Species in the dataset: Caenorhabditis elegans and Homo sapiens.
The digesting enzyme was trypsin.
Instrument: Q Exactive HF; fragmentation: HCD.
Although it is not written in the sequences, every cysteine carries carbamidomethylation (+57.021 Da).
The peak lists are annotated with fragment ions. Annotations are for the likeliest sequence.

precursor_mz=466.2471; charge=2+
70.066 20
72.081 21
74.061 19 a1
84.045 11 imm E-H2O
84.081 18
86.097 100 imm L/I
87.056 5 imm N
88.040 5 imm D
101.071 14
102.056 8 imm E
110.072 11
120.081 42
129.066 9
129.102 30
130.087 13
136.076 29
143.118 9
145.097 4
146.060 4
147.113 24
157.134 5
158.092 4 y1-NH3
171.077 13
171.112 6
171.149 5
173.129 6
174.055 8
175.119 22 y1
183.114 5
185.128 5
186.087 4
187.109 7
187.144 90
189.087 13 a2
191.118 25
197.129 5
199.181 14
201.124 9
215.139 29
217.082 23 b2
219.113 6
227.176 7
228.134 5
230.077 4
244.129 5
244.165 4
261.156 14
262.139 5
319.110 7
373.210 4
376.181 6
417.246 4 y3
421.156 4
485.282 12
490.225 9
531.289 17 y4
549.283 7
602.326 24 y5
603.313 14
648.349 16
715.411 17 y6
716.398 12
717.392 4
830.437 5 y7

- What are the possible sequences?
  TDLANIER
Chance of being right: 0.99
Other candidates: none

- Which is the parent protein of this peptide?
  Nuclear anchorage protein 1 (anc-1, Q9N4M4, Caenorhabditis elegans), residues 1312 to 1319.

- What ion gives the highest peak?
  Peak at m/z 86.097, assigned imm L/I: the immonium ion of leucine or isoleucine.

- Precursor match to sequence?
  The expected m/z is 466.2458, making the error +2.8 ppm.

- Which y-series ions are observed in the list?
  y1, y3, y4, y5, y6 and y7.